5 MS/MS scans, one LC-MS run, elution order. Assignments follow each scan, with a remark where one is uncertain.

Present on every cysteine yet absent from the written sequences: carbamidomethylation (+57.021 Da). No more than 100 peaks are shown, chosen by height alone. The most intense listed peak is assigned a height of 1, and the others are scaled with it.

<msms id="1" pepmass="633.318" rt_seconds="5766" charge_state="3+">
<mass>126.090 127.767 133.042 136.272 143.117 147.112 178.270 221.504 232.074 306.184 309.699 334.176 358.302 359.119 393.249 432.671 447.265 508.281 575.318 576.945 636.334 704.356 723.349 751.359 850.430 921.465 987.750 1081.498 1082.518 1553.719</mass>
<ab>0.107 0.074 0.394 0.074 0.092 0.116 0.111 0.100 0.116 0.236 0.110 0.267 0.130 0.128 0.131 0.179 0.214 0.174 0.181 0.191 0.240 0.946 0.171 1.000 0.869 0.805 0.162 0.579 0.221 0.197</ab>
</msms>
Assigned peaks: 147.112 = y1 +K; 393.249 = y3 +FV; 508.281 = y4 +D; 636.334 = y5 +Q; 751.359 = y6 +D; 850.430 = y7 +V; 921.465 = y8 +A; 1081.498 = y9 +C; 334.176 = b2 +K[Acetyl]Y; 447.265 = b3 +L; 575.318 = b4 +Q; 704.356 = b5 +E; 143.117 = a1; 306.184 = a2; 232.074 = internal-CA; 359.119 = internal-DQD; 126.090 = imm. K(ac)-NH3; 133.042 = imm. C(cam)
Suggested sequence: K[Acetyl]YLQEICAVDQDFVK
ID confidence: medium
Other contenders: [Acetyl]-KYLQEICAVDQDFVK (very low)
The doubt is over which residue is modified.
Organism: Staphylococcus aureus; Observed mass: 1896.932 Da

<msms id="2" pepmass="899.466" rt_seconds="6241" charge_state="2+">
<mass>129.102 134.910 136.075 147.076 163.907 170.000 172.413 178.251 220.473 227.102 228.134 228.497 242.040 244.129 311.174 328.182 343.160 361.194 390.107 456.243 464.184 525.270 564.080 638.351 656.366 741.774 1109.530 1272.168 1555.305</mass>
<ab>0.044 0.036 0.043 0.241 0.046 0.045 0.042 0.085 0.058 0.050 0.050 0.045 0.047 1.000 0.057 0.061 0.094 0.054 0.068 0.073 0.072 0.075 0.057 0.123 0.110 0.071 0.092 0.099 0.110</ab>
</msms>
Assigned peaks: 147.076 = y1 +Q; 244.129 = y2 +P; 328.182 = b3 +VLD; 456.243 = b5 +GA; 656.366 = b7 +VT; 227.102 = y2-NH3; 638.351 = b7-H2O; 228.134 = internal-GAV; 343.160 = internal-DGAV
Suggested sequence: VLDGAVTVLDAQSGVEPQ
ID confidence: fairly high
Other contenders: none
Observed mass: 1796.917 Da; Cleavage: one end was not made by the enzyme

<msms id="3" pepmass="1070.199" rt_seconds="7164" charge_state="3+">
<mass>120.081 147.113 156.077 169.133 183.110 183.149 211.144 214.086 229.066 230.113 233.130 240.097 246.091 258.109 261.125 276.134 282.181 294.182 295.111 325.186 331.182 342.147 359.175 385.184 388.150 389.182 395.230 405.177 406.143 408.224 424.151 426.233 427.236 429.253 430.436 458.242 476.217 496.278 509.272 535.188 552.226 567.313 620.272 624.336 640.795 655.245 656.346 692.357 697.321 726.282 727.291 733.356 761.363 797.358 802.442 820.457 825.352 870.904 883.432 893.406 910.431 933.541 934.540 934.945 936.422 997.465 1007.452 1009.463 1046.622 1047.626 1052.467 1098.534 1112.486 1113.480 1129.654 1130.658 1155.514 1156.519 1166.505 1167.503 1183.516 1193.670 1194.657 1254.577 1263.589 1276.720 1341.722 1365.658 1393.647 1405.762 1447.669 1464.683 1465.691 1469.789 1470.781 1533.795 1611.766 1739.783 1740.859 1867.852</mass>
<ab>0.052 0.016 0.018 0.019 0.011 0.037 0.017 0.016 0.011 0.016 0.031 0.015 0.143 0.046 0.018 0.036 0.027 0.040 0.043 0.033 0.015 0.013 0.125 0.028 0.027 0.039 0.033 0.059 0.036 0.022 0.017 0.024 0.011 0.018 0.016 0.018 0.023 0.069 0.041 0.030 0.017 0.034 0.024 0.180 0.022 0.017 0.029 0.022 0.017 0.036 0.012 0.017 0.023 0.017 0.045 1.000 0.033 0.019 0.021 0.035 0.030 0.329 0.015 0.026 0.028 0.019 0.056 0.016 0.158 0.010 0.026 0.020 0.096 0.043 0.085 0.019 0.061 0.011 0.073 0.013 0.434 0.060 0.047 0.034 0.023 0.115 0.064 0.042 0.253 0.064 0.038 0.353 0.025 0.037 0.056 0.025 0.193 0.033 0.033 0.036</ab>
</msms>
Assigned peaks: 147.113 = y1 +K; 294.182 = y2 +F; 395.230 = y3 +T; 496.278 = y4 +T; 567.313 = y5 +A; 624.336 = y6 +G; 820.457 = y8 +PV; 933.541 = y9 +L; 1046.622 = y10 +I; 1193.670 = y11 +M[Oxidation]; 1469.789 = y13 +EF; 246.091 = b2 +MN; 359.175 = b3 +I; 458.242 = b4 +V; 910.431 = b9; 997.465 = b10 +S; 1112.486 = b11 +D; 1183.516 = b12 +A; 640.795 = b13^2 +P; 1393.647 = b14 +I; 697.321 = b14^2; 1464.683 = b15 +A; 1611.766 = b16 +F; 934.945 = b18^2 +QE; 802.442 = y8-H2O; 229.066 = b2-NH3; 342.147 = b3-NH3; 893.406 = b9-NH3; 1166.505 = b12-NH3; 1447.669 = b15-NH3; 331.182 = a3; 1365.658 = a14; 183.149 = internal-PI-CO; 211.144 = internal-PI; 230.113 = internal-GAT; 240.097 = internal-QE-H2O; 258.109 = internal-QE; 261.125 = internal-M[Oxidation]I; 276.134 = internal-FQ; 282.181 = internal-API; 295.111 = internal-FM[Oxidation]; 325.186 = internal-PVGA; 405.177 = internal-FQE; 426.233 = internal-PVGAT; 429.253 = internal-PIAF; 476.217 = internal-AFQE; 120.081 = imm. F; 427.236 = internal-PVGAT 13C; 934.540 = y9 13C; 1047.626 = y10 13C; 1113.480 = b11 13C; 1167.503 = b12-NH3 13C; 1465.691 = b15 13C; 1470.781 = y13 13C
Suggested sequence: MNIVNGGSHSDAPIAFQEFM[Oxidation]ILPVGATTFK
ID confidence: high
Other contenders: none
Observed mass: 3207.575 Da; Cleavage: one end was not made by the enzyme

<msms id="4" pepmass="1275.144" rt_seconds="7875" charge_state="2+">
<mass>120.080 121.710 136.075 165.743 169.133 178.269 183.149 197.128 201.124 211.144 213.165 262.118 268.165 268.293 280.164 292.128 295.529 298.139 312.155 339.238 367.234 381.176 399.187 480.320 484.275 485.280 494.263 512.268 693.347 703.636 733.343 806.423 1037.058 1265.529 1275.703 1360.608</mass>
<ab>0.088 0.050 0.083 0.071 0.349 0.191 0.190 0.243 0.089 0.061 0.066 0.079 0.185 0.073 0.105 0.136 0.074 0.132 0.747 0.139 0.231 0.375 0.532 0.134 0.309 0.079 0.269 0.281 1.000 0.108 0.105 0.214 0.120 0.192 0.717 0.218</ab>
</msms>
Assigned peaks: 693.347 = y6; 806.423 = y7 +I; 292.128 = b3 +GYA; 733.343 = b7; 1360.608 = b13-NH3; 268.165 = internal-PIG; 312.155 = internal-PVD; 367.234 = internal-PIGV; 399.187 = internal-PVDS; 480.320 = internal-PIGVI; 512.268 = internal-PVDSL; 136.075 = imm. Y
Suggested sequence: GYALAEQNNTSDLPIGVIPVDSLY
ID confidence: low
Other contenders: none
Observed mass: 2548.273 Da

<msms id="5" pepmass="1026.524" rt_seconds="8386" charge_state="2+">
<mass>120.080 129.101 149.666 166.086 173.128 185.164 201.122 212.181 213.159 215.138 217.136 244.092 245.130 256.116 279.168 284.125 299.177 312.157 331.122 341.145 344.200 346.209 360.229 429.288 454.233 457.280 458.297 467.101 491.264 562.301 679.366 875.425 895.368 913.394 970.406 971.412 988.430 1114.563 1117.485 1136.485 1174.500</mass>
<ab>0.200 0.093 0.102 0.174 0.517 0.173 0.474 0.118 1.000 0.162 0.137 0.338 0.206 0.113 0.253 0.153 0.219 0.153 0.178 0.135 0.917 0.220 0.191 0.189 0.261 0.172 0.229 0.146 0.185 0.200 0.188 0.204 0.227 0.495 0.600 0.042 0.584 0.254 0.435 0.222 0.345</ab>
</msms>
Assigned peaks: 166.086 = y1 +F; 279.168 = y2 +L; 213.159 = b2 +VL; 344.200 = b3 +M; 457.280 = b4 +I; 185.164 = a2; 429.288 = a4; 244.092 = internal-EGG; 284.125 = internal-GPE; 331.122 = internal-SEN; 341.145 = internal-GPEG; 120.080 = imm. F
Suggested sequence: VLMIFGPEGGLSENEISLF
ID confidence: medium
Other contenders: none
Observed mass: 2051.033 Da

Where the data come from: The sample derives from Staphylococcus aureus. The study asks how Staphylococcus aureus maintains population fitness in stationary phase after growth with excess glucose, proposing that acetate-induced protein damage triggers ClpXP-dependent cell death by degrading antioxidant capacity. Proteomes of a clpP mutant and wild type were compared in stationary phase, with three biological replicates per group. Enzymatic digestion was performed using trypsin. Instrument: Orbitrap Fusion Lumos.